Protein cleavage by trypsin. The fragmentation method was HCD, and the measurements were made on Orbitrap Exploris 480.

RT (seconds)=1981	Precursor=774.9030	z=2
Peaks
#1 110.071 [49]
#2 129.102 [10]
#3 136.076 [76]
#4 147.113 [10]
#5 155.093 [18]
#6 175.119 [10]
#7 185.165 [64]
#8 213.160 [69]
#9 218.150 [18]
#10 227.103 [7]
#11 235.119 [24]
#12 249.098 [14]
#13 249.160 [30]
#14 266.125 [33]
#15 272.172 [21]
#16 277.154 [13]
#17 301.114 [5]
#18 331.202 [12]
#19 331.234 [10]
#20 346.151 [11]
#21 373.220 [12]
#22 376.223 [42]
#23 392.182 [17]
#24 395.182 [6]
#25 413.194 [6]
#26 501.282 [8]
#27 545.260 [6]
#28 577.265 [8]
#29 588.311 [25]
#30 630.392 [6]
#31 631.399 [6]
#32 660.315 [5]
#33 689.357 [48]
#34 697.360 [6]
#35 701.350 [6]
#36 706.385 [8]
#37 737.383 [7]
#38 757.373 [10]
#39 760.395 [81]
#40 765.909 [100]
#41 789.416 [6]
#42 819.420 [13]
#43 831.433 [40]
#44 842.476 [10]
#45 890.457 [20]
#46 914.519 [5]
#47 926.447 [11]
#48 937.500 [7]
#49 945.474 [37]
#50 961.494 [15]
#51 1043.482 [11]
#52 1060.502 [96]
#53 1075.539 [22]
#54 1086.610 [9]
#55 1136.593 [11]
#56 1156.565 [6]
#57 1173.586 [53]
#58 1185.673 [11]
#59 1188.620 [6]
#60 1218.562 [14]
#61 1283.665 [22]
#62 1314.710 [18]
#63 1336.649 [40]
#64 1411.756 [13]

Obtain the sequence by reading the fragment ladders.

Charge 2+ and m/z 774.9030 put the neutral mass of the precursor at 1547.791 Da.

y ions in order from the C-terminus, measured from water plus a proton (19.018):
y1 175.119: +156.101 = R
y2 272.172: +97.053 = P
y3 373.220: +101.048 = T
y4 501.282: +128.062 = Q
y5 588.311: +87.029 = S
y6 689.357: +101.046 = T
y7 760.395: +71.038 = A
y8 831.433: +71.038 = A
y9 945.474: +114.041 = N
y10 1060.502: +115.028 = D
y11 1173.586: +113.084 = L/I
y12 1336.649: +163.063 = Y
Final y -> MH+: 212.15 = possibly L/I + V

Series: b; read from: N-terminus; start: a proton (1.007):
b2 213.160: +212.153 = possibly L/I + V
b3 376.223: +163.063 = Y
b(n) 789.416: +413.193 = an unresolved gap
b(n) 961.494: +172.078 = possibly A + T

What the steps support is <gap 212.153>YLDNAATSQTPR; they leave the rest open. I and L are not distinguished.

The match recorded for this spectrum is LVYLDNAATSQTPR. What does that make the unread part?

The gap of 212.153 is LV, calculated 212.152.
Its calculated mass is 1547.794 Da, and the precursor gives 1547.791.

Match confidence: 0.99
Peak identities: 1060.502 y10, 760.395 y7, 136.076 imm(Y), 213.160 b2, 185.165 a2, 1173.586 y11, 689.357 y6, 376.223 b3, 1336.649 y12, 831.433 y8, 945.474 y9, 249.160 YL-CO internal, 588.311 y5, 272.172 y2, 392.182 YLD internal, 961.494 b9, 277.154 YL internal, 373.220 y3, 1043.482 y10-NH3, 175.119 y1, 501.282 y4, 701.350 b6-NH3, 789.416 b7, 1156.565 y11-NH3, 301.114 DNA internal, 660.315 y12-NH3++
Further peaks fit a co-eluting peptide: HQFAQSLNYEIAK, charge 2, m/z 774.90; its peaks: 147.113 y1, 218.150 y2, 266.125 b2, 331.234 y3, 413.194 b3, 737.383 y6, 926.447 b8, 937.500 y8, 1136.593 y10, 1218.562 b10, 1283.665 y11